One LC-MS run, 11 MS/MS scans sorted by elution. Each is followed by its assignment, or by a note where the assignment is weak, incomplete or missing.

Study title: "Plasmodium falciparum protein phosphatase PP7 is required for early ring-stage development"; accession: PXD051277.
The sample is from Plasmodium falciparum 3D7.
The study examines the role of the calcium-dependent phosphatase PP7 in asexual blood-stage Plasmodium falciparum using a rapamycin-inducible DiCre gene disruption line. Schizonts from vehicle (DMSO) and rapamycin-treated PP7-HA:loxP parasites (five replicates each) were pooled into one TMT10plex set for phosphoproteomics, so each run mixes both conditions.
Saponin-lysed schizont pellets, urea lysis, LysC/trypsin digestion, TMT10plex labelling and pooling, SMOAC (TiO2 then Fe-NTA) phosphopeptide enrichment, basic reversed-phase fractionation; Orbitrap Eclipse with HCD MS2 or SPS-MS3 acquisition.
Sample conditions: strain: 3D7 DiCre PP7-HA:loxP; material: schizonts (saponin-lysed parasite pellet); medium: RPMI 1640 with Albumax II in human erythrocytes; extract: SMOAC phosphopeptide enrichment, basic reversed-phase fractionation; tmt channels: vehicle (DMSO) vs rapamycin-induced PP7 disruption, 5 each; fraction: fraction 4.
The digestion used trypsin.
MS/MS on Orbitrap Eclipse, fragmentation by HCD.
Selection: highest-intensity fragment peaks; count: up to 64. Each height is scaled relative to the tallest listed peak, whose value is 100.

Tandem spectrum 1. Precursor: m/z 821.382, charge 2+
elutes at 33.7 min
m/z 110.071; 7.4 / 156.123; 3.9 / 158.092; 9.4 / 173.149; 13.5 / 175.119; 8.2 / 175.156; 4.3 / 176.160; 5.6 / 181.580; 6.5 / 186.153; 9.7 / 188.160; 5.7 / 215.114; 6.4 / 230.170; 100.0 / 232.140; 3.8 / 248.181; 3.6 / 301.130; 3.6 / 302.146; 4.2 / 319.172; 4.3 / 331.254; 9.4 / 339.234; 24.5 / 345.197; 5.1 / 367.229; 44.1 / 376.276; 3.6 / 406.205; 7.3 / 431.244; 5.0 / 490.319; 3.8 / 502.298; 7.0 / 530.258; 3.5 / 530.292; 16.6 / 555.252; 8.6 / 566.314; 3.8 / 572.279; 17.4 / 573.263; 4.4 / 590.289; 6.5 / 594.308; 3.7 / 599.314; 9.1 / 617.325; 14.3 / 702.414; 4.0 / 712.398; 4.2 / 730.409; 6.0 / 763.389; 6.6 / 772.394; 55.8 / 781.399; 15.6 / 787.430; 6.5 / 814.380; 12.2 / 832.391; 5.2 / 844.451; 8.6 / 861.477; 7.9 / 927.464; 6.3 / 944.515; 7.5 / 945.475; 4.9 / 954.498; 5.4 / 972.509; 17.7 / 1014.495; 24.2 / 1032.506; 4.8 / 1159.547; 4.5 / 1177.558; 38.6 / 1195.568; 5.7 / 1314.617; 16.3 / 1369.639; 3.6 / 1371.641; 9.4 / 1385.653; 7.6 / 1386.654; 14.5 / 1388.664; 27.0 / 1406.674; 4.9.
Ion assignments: 110.071 = immonium H, 158.092 = y1-17, 175.119 = y1, 215.114 = y2-17, 230.170 = tag ion, 232.140 = y2, 302.146 = y3-17, 319.172 = y3, 339.234 = a1, 367.229 = b1, 406.205 = y4, 502.298 = a2, 530.292 = b2, 572.279 = y6-98, 599.314 = b3-18, 617.325 = b3, 702.414 = a4, 712.398 = b4-18, 730.409 = b4, 772.394 = prec-98^2, 787.430 = b5, 814.380 = y9-98, 844.451 = b6, 927.464 = y10-98, 944.515 = a7, 954.498 = b7-18, 972.509 = b7, 1014.495 = y11-98, 1177.558 = y12-98
Proposed sequence: (+229.16)-HYSLGGQPS(+79.97)SSGR, probable
Backbone bonds with an ion: 11 of 12
Measured neutral mass: 1640.749 Da
Stretches of unproven order: P8-S9

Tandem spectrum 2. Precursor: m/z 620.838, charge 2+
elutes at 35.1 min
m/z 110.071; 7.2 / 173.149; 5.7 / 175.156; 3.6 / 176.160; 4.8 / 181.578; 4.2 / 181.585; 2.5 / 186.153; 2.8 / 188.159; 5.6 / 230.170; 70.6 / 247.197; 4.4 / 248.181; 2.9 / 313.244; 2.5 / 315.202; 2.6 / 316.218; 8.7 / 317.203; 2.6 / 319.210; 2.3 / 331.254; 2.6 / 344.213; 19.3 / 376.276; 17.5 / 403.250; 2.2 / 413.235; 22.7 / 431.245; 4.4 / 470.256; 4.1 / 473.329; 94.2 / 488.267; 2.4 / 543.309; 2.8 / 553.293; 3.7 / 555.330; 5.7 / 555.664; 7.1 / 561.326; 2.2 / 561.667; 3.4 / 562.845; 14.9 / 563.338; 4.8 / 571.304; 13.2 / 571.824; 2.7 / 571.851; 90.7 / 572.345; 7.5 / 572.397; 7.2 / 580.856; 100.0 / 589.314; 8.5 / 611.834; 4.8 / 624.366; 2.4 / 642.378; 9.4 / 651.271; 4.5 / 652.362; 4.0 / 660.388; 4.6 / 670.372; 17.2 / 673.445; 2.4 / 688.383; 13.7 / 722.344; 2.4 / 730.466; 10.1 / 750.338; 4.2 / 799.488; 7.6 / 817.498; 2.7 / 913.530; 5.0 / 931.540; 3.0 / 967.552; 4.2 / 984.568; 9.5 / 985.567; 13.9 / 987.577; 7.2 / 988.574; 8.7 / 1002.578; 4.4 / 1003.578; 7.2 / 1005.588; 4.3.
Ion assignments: 230.170 = tag ion, 316.218 = a1, 344.213 = b1, 376.276 = y1, 413.235 = b2-98, 470.256 = b3-98, 473.329 = y2, 571.304 = b4-98, 571.851 = prec-98^2, 572.397 = y3, 611.834 = prec-18^2, 651.271 = b4-18, 670.372 = b5-98, 673.445 = y4, 730.466 = y5, 750.338 = b5-18, 799.488 = y6-98
Proposed sequence: (+229.16)-NS(+79.97)GTVPK(+229.16), confident
Backbone bonds with an ion: 6 of 6
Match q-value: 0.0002
Measured neutral mass: 1239.661 Da
Stretches of unproven order: none

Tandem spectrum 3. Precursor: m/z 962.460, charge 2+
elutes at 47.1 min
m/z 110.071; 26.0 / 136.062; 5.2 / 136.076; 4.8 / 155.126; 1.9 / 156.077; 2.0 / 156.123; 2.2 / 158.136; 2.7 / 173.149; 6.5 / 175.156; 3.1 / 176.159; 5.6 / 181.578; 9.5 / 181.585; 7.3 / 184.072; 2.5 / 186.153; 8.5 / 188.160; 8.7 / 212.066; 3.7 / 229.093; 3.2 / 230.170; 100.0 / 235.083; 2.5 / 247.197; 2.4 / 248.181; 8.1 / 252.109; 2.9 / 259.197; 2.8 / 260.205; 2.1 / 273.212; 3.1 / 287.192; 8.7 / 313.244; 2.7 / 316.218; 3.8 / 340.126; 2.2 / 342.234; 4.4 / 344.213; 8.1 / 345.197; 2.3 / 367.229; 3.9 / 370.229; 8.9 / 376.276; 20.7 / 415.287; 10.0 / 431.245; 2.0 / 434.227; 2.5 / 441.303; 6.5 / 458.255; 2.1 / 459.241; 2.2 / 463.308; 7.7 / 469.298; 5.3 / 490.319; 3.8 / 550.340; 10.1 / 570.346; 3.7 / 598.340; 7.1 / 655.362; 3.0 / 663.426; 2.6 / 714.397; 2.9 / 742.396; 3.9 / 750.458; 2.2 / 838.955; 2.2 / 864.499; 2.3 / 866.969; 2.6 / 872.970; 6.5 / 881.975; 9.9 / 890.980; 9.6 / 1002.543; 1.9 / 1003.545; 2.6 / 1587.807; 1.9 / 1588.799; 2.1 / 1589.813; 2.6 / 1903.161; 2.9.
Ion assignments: 230.170 = tag ion, 259.197 = a1, 287.192 = b1, 370.229 = b2-64, 376.276 = y1, 434.227 = b2, 463.308 = y2, 469.298 = b3-64, 550.340 = y3, 598.340 = b4-64, 655.362 = b5-64, 663.426 = y4, 742.396 = b6-64, 750.458 = y5, 864.499 = y6
Proposed sequence: (+229.16)-GM(+15.99)VEGSS(+79.97)SNSLSSK(+229.16), unlikely; or (+229.16)-GM(+15.99)VEGS(+79.97)SSNSLSSK(+229.16), unlikely; or (+229.16)-GM(+15.99)VEGSSS(+79.97)NSLSSK(+229.16), unlikely
Measured neutral mass: 1922.905 Da

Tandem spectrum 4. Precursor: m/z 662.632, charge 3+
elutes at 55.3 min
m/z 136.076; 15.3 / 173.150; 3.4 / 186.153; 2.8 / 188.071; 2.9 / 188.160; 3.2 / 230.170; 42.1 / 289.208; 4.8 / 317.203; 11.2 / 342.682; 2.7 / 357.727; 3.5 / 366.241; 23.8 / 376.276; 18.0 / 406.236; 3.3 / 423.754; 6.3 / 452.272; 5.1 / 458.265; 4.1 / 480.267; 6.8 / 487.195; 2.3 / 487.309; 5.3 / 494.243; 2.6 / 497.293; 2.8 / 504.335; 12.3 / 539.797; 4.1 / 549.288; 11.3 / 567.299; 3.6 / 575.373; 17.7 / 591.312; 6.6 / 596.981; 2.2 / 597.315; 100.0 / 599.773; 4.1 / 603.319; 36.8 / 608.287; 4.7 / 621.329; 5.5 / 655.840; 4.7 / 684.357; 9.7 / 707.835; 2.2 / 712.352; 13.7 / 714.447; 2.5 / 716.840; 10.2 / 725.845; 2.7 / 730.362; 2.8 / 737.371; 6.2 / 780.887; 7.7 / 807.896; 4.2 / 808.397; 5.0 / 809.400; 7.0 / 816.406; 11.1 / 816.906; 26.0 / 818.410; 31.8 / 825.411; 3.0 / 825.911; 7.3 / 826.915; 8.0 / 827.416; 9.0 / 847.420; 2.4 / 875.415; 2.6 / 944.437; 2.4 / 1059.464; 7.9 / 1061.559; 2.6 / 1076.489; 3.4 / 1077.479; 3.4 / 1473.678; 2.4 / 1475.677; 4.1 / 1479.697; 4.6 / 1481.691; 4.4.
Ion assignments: 136.076 = immonium Y, 230.170 = tag ion, 289.208 = a1, 317.203 = b1, 357.727 = y4-17^2, 366.241 = y4^2, 376.276 = y1, 423.754 = y5^2, 452.272 = a2, 458.265 = y6-98^2, 480.267 = b2, 487.309 = y2-17, 504.335 = y2, 539.797 = y7-98^2, 549.288 = b3-98, 575.373 = y3, 621.329 = y8-98^2, 712.352 = b4-98, 714.447 = y4-17, 875.415 = b5-98
Proposed sequence: (+229.16)-SYS(+79.97)YYS(+79.97)DRAQK(+229.16), confident
Backbone bonds with an ion: 7 of 10
Measured neutral mass: 1984.874 Da
Stretches of unproven order: S3-S6

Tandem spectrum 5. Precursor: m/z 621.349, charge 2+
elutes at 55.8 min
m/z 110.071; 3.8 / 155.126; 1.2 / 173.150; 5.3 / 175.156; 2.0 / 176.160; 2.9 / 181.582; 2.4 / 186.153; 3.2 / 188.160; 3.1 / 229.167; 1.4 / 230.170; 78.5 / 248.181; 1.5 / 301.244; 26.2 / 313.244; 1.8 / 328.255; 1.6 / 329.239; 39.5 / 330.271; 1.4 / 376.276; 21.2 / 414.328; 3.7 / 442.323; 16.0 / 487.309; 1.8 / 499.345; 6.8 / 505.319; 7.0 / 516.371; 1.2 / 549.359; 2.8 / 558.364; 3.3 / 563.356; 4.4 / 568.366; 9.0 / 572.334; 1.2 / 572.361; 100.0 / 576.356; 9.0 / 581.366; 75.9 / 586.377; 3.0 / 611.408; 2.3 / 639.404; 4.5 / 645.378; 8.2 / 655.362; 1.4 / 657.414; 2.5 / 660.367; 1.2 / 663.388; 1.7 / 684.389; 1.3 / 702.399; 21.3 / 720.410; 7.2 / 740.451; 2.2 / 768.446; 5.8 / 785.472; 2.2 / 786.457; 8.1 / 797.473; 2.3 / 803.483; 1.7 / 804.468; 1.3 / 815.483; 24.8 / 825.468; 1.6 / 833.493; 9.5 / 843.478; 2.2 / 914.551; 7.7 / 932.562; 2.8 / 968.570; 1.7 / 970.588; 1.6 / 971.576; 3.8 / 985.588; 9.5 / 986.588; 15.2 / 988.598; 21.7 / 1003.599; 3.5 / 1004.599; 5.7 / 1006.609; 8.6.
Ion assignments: 230.170 = tag ion, 301.244 = a1, 329.239 = b1, 376.276 = y1, 414.328 = a2, 442.323 = b2, 487.309 = y2-18, 499.345 = b3, 505.319 = y2, 568.366 = b4-98, 572.361 = prec-98^2, 576.356 = y3, 639.404 = b5-98, 645.378 = y4-98, 702.399 = y5-98, 768.446 = b6-98, 815.483 = y6-98
Proposed sequence: (+229.16)-VIGS(+79.97)AEK(+229.16), confident
Backbone bonds with an ion: 6 of 6
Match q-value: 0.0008
Measured neutral mass: 1240.683 Da
Stretches of unproven order: none

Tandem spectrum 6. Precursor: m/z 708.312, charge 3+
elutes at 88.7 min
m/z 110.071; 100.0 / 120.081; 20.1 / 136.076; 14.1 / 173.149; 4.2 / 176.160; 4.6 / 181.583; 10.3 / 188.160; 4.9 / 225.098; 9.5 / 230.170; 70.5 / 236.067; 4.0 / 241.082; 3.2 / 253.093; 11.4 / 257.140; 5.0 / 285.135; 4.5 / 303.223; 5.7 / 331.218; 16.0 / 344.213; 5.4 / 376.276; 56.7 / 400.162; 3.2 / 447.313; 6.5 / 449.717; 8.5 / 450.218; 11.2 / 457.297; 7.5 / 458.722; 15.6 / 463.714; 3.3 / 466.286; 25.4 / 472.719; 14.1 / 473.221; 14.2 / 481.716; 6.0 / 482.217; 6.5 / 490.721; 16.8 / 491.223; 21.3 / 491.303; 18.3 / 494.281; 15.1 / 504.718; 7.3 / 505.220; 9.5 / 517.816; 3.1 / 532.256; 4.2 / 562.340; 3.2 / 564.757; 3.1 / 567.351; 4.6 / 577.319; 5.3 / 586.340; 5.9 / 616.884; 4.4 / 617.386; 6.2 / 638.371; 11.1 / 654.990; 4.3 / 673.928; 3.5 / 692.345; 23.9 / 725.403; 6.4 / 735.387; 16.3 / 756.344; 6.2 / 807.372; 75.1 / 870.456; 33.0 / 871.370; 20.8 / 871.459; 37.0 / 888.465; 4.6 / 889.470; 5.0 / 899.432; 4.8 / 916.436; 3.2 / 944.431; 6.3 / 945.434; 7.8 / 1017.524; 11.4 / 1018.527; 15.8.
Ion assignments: 110.071 = immonium H, 120.081 = immonium F, 136.076 = immonium Y, 225.098 = int(DH-28), 230.170 = tag ion, 253.093 = int(DH), 257.140 = int(HF-28), 285.135 = int(HF), 303.223 = a1, 331.218 = b1, 376.276 = y1, 400.162 = int(DHF), 466.286 = a2, 491.303 = y2, 494.281 = b2, 504.718 = b6^2, 577.319 = b3-64, 638.371 = y3, 692.345 = b4-64, 756.344 = b4, 807.372 = b5-64, 870.456 = y5-98, 871.370 = b5, 944.431 = b6-64, 1017.524 = y6-98
Proposed sequence: (+229.16)-TYM(+15.99)DDHFYS(+79.97)FDK(+229.16), probable; or (+229.16)-TYM(+15.99)DDHFY(+79.97)SFDK(+229.16), unlikely
Backbone bonds with an ion: 8 of 11
Measured neutral mass: 2121.914 Da
Stretches of unproven order: M3-D4, F7-S9

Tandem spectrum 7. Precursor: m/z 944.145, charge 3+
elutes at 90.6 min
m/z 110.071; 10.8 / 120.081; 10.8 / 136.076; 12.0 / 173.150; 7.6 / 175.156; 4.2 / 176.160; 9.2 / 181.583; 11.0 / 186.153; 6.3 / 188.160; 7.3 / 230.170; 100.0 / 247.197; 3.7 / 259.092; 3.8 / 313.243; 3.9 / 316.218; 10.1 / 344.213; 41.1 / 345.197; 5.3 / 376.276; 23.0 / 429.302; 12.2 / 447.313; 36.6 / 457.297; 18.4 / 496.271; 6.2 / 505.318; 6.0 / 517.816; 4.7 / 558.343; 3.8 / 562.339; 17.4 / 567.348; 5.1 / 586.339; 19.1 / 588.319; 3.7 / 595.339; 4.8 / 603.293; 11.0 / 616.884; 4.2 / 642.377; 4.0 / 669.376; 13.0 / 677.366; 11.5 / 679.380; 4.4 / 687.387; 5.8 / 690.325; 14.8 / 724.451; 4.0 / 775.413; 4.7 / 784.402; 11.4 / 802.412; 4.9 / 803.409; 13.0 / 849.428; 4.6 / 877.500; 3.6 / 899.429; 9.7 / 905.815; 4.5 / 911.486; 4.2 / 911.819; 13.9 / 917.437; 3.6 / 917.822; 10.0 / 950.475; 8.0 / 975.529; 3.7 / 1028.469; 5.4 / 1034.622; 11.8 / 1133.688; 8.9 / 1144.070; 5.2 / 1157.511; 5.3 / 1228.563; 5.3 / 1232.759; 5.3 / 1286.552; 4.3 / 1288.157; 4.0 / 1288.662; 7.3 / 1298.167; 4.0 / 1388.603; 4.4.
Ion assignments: 230.170 = tag ion, 259.092 = int(EE), 316.218 = a1, 344.213 = b1, 376.276 = y1, 429.302 = a2, 447.313 = y2, 457.297 = b2, 517.816 = y5^2, 558.343 = a3, 562.339 = y3, 567.348 = y6^2, 586.339 = b3, 588.319 = int(K(+229.16)DD), 616.884 = y7^2, 669.376 = b4-18, 677.366 = y4, 687.387 = b4, 784.402 = b5-18, 802.412 = b5, 899.429 = b6-18, 911.486 = prec-98^3, 917.437 = b6, 1028.469 = b7-18, 1034.622 = y5, 1133.688 = y6, 1157.511 = b8-18, 1232.759 = y7, 1286.552 = b9-18
Proposed sequence: (+229.16)-NIETDDEEET(+79.97)LVVK(+229.16)DDAK(+229.16), possible; or (+229.16)-NIET(+79.97)DDEEETLVVK(+229.16)DDAK(+229.16), possible
Measured neutral mass: 2829.413 Da

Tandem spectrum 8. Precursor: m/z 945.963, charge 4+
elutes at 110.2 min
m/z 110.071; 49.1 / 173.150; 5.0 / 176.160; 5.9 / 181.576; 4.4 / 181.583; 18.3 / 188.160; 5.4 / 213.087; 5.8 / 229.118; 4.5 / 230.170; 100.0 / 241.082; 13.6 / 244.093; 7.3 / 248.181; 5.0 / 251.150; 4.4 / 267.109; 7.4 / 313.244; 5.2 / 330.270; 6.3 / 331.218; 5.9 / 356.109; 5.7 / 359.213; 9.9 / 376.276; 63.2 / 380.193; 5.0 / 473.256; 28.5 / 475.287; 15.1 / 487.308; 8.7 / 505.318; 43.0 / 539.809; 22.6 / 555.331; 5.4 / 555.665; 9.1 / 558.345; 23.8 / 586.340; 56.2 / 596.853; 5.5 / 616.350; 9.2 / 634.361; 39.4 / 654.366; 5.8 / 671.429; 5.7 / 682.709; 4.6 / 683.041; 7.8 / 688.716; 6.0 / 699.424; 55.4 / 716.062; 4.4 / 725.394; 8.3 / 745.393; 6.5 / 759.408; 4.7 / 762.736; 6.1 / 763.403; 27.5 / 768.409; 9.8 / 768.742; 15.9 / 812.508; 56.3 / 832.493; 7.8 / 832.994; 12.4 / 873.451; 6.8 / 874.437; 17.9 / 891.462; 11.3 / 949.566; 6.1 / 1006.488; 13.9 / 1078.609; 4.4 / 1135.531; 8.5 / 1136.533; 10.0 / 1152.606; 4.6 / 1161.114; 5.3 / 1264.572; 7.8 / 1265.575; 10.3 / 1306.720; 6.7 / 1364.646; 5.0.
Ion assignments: 110.071 = immonium H, 229.118 = int(ID), 230.170 = tag ion, 244.093 = int(EN), 251.150 = int(LH), 267.109 = int(HE), 331.218 = a1, 359.213 = b1, 376.276 = y1, 380.193 = int(LHE), 473.256 = b2, 475.287 = b6^2, 487.308 = y2-18, 505.318 = y2, 539.809 = b7^2, 555.331 = b10^3, 555.665 = b10^3+i, 558.345 = a3, 586.340 = b3, 616.350 = y3-18, 634.361 = y3, 671.429 = a4, 699.424 = b4, 745.393 = y4-18, 763.403 = y4, 812.508 = b5, 832.493 = b10^2, 832.994 = b10^2+i, 873.451 = y5-18, 874.437 = y5-17, 891.462 = y5, 949.566 = b6, 1006.488 = y6, 1078.609 = b7, 1135.531 = y7, 1136.533 = y7+i, 1264.572 = y8, 1265.575 = y8+i, 1306.720 = b9
Proposed sequence: (+229.16)-ENIILHEIDK(+229.16)SS(+79.97)ENQEVEEDQEEEK(+229.16), possible; or (+229.16)-ENIILHEIDK(+229.16)S(+79.97)SENQEVEEDQEEEK(+229.16), possible
Measured neutral mass: 3779.823 Da

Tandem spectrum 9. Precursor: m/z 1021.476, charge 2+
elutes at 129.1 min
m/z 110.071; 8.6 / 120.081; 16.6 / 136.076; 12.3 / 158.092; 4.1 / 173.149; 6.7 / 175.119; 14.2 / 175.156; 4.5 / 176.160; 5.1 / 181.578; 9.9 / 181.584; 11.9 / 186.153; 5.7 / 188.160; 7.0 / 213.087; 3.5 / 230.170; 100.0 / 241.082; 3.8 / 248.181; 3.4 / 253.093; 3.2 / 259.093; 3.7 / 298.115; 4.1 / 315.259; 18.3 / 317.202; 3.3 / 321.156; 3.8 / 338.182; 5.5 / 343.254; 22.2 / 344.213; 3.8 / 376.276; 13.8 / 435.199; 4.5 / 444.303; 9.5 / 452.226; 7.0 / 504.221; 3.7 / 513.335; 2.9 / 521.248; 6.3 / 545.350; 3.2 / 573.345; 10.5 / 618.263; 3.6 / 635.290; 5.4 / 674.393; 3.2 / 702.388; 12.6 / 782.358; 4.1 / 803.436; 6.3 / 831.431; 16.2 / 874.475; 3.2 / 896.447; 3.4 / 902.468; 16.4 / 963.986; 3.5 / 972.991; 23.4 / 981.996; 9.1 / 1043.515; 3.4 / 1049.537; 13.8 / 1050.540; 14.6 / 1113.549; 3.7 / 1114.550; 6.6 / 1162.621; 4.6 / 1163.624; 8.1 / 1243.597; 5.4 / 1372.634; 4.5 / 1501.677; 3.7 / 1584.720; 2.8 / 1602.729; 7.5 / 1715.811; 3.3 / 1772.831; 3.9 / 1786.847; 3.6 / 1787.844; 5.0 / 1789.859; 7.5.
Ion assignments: 120.081 = immonium F, 136.076 = immonium Y, 158.092 = y1-17, 175.119 = y1, 230.170 = tag ion, 315.259 = a1, 321.156 = y2-17, 338.182 = y2, 343.254 = b1, 435.199 = y3-17, 444.303 = b2, 452.226 = y3, 521.248 = y4-98, 545.350 = a3, 573.345 = b3, 635.290 = y5-98, 674.393 = a4, 702.388 = b4, 782.358 = y6-98, 803.436 = a5, 831.431 = b5, 874.475 = a6, 902.468 = b6, 1049.537 = b7, 1050.540 = b7+i, 1113.549 = y9-98, 1162.621 = b8
Proposed sequence: (+229.16)-LTEEEAFLFNS(+79.97)NYR, confident
Backbone bonds with an ion: 11 of 13
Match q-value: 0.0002
Measured neutral mass: 2040.937 Da
Stretches of unproven order: F9-S11

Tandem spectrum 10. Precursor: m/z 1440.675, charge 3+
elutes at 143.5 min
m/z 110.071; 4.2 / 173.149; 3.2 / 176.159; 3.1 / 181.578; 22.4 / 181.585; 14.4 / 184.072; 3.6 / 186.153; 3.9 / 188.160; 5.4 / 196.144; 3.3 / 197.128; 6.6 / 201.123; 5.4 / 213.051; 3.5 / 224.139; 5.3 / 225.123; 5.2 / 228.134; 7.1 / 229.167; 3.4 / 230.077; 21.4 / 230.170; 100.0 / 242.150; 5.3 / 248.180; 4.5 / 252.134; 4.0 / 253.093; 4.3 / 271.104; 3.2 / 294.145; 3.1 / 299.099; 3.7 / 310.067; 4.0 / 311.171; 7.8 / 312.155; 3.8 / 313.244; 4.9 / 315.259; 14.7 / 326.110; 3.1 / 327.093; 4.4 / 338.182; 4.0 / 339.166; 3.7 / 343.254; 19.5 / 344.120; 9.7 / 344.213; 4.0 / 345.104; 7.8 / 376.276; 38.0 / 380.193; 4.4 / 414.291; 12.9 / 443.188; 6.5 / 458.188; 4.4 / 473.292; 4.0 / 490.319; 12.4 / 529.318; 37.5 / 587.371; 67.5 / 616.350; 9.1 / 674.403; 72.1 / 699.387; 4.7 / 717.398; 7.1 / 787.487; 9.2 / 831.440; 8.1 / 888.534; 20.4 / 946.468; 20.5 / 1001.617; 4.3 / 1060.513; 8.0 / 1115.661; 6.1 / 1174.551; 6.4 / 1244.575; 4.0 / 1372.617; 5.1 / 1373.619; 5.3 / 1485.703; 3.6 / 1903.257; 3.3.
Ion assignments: 201.123 = int(IS), 228.134 = int(LN), 230.077 = int(ND), 230.170 = tag ion, 242.150 = int(IQ), 315.259 = a1, 343.254 = b1, 344.120 = int(NDN), 345.104 = int(NDD), 376.276 = y1, 414.291 = b2, 443.188 = int(NDNV), 458.188 = int(NDDI), 473.292 = y2-17, 490.319 = y2, 529.318 = b3, 587.371 = y3, 616.350 = b4, 674.403 = y4, 699.387 = b5-18, 717.398 = b5, 787.487 = y5, 831.440 = b6, 888.534 = y6, 946.468 = b7, 1001.617 = y7, 1060.513 = b8, 1115.661 = y8, 1174.551 = b9, 1372.617 = b11-98, 1373.619 = b11-98+i, 1485.703 = b12-98
Proposed sequence: (+229.16)-IADSTNDNNS(+79.97)ELNSS(+79.97)IQINDNVNDDINITISPNK(+229.16), possible; or (+229.16)-IADSTNDNNS(+79.97)ELNS(+79.97)SIQINDNVNDDINITISPNK(+229.16), possible; or (+229.16)-IADSTNDNNSELNS(+79.97)S(+79.97)IQINDNVNDDINITISPNK(+229.16), unlikely
Measured neutral mass: 4319.003 Da

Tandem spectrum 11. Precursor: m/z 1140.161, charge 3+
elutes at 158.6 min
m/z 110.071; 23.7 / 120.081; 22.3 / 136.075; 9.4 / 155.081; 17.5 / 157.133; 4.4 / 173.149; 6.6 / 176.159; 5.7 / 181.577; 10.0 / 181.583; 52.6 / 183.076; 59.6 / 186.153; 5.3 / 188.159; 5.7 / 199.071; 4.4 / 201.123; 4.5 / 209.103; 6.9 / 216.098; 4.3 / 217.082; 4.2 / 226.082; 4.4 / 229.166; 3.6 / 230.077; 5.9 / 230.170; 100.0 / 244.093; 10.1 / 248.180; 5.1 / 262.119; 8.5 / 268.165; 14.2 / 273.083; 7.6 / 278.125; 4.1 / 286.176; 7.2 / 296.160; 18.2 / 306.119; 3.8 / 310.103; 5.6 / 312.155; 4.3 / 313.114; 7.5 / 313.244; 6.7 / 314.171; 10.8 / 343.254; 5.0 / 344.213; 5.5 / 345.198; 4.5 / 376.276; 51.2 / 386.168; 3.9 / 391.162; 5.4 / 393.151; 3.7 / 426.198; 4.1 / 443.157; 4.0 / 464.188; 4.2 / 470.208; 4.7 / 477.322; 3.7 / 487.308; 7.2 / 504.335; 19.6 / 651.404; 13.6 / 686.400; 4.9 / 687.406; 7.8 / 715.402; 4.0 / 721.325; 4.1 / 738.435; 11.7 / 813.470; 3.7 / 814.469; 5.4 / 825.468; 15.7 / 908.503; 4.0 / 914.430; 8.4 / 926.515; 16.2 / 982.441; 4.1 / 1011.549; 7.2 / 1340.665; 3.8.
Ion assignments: 110.071 = immonium H, 120.081 = immonium F, 183.076 = b2-18, 230.170 = tag ion, 286.176 = a3, 296.160 = b3-18, 314.171 = b3, 376.276 = y1, 391.162 = int(FNE), 487.308 = y2-17, 504.335 = y2, 651.404 = y3, 738.435 = y4, 825.468 = y5, 908.503 = y6-18, 926.515 = y6, 1340.665 = y10
Proposed sequence: (+42.01)-SAIFNESELS(+79.97)GLDAHS(+79.97)AFGNNETSSFQK(+229.16), unlikely; or (+42.01)-SAIFNES(+79.97)ELS(+79.97)GLDAHSAFGNNETSSFQK(+229.16), unlikely; or (+42.01)-SAIFNES(+79.97)ELSGLDAHS(+79.97)AFGNNETSSFQK(+229.16), unlikely; or (+42.01)-S(+79.97)AIFNESELS(+79.97)GLDAHSAFGNNETSSFQK(+229.16), unlikely
Measured neutral mass: 3417.461 Da